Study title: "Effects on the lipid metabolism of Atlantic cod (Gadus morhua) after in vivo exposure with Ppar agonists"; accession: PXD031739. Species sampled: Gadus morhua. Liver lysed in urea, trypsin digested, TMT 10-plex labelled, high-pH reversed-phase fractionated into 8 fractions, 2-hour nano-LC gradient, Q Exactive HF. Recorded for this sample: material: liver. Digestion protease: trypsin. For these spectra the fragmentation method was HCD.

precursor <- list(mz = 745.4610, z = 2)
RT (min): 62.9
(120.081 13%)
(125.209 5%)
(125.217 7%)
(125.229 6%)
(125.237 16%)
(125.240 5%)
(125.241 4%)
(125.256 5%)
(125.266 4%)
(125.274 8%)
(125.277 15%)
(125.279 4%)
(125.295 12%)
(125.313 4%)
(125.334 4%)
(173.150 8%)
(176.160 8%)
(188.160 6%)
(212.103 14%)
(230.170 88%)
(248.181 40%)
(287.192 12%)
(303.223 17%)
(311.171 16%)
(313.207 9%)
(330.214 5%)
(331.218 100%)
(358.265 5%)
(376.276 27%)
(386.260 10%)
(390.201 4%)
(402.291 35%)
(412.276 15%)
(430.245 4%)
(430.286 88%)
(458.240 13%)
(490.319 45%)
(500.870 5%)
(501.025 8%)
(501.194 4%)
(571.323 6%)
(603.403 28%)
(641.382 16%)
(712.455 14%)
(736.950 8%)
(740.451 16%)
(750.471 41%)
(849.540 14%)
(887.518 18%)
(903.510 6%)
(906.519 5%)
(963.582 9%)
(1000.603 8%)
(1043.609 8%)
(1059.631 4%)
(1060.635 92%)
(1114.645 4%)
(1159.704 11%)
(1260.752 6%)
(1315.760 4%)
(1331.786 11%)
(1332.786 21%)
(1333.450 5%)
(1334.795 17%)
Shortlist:
* (tmt)-TVPNVFINK(tmt) 0.99
Modifications: a TMT 6/10/11-plex tag on the N-terminus and a TMT 6/10/11-plex tag on K9
Elemental formula: C64[13C]8H118N14[15N]2O17
Calculated mass: 1488.9070 Da
Precursor mass error: +0.3 ppm
Explained intensity: 72%
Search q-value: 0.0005
Explained peaks:
331.218  b1
1060.635  y7
230.170  cleaved tag
430.286  b2
490.319  y2
750.471  y4
402.291  a2
603.403  y3
376.276  y1
887.518  b6
303.223  a1
740.451  b5
641.382  b4
311.171  internal VPN
412.276  b2-H2O
212.103  internal PN
712.455  a5
849.540  y5
458.240  internal PNVF
120.081  imm. F
1159.704  y8
963.582  y6
1000.603  b7
736.950  parent-NH3 2+
1043.609  y7-NH3
571.323  internal PNVFI
358.265  y1-H2O
1114.645  b8